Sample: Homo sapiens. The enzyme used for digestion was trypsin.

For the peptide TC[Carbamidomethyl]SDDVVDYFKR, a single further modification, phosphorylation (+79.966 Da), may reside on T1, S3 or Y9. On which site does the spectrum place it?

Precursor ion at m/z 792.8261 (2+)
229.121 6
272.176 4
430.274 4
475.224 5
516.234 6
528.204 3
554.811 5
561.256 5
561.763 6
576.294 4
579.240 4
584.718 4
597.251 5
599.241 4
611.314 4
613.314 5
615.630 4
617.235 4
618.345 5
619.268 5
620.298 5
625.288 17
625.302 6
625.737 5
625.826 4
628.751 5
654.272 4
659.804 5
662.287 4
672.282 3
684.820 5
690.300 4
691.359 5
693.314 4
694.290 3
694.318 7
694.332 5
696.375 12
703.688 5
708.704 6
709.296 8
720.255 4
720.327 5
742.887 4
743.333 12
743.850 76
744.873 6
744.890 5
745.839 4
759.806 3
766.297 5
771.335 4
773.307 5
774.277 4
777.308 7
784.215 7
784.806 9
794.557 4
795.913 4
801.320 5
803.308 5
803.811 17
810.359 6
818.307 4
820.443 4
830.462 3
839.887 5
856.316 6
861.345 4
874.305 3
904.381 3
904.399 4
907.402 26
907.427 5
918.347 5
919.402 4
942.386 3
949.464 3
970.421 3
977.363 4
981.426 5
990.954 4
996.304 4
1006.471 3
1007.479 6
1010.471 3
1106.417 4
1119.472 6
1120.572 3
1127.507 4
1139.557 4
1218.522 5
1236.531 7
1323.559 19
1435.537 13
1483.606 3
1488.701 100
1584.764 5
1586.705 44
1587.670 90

Modification at Y9 explains b_7 at 777.308, y_6 at 907.402 and y_9 at 1236.531; modification at S3 does not. On the basis of y_6 at 907.402, y_9 at 1236.531 and y_10 at 1323.559, the site that fits is Y9, not T1. The modification is located at Y9, i.e. TC[Carbamidomethyl]SDDVVDY[Phospho]FKR.

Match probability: 0.99
Assignments: y_4 = 693.314, y_6 = 907.402, y_7 = 1006.471, y_8++ = 561.256, y_9 = 1236.531, y_10 = 1323.559, y_10++ = 662.287, y_11 = 1483.606, b_7 = 777.308, y_9-H2O = 1218.522